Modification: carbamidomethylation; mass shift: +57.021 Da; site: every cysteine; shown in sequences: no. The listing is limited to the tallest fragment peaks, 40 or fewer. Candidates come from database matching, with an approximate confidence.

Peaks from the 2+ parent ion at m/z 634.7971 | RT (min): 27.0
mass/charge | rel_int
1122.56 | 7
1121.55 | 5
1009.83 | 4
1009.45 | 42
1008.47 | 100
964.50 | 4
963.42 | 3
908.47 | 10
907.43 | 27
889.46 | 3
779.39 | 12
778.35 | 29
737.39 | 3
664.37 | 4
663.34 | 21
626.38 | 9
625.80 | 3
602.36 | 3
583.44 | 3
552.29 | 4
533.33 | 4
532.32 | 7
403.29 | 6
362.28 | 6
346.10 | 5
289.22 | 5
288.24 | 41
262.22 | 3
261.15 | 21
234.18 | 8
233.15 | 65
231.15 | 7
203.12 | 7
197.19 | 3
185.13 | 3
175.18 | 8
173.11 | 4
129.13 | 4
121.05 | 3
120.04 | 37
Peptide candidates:
#1 FLTEDMEDIR, almost certain
PTMs: none | Elemental formula: C54H85N13O20S | Theoretical neutral mass: 1267.5755 Da | Precursor mass error: +3.3 ppm | Explained intensity: 78% | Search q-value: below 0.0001 | Taxon: Nitrosopumilus maritimus
What each peak is: y1 = 175.18; a2 = 233.15; b2 = 261.15; y2 = 288.24; b3 = 362.28; y3 = 403.29; y4 = 532.32; y9-H2O^2 = 552.29; prec-H2O^2 = 625.80; y5 = 663.34; y5 isotope = 664.37; b6 = 737.39; y6 = 778.35; y6 isotope = 779.39; y7-H2O = 889.46; y7 = 907.43; y7 isotope = 908.47; b8-H2O = 963.42; y8 = 1008.47; y8 isotope = 1009.45; y9 = 1121.55

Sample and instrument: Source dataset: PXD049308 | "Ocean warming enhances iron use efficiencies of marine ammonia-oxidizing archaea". Derived from Nitrosopumilus maritimus SCM1. Sample details: strain: SCM1; material: whole cells; medium: trace metal clean medium with 1 mM ammonia. Enzyme used for proteolysis: trypsin. Instrument of acquisition: Orbitrap Fusion. Fragment tolerance: 0.5 m/z.